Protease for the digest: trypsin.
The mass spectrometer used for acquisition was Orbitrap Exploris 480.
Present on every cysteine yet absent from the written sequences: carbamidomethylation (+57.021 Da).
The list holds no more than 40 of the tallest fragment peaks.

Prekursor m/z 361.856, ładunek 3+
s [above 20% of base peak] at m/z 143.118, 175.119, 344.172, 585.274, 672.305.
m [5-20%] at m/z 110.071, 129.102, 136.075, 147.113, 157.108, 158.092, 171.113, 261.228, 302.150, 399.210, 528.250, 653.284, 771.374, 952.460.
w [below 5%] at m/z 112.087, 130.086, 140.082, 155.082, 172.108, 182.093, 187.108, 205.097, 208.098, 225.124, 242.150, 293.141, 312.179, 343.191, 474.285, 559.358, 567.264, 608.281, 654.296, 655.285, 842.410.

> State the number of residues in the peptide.
It has 10 residues.

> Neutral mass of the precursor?
It comes to 1082.546 Da, via (m/z − 1.00728) × 3.

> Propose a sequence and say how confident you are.
LQAVSGESHR (99%)

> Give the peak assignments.
110.071: immonium H
112.087: immonium R-17
143.118: internal AV-28
157.108: y1-18
158.092: y1-17
171.113: internal AV
175.119: y1
187.108: internal VS
225.124: b2-17
242.150: b2
293.141: y5(2+)
312.179: y2
399.210: y3
528.250: y4
567.264: y5-18
585.274: y5
654.296: y6-18
655.285: y6-17
672.305: y6
771.374: y7
842.410: y8
952.460: y9-18

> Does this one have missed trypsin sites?
Zero missed sites.

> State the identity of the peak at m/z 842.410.
The peak at m/z 842.410 is y8: the last 8 residues (AVSGESHR), charge 1+.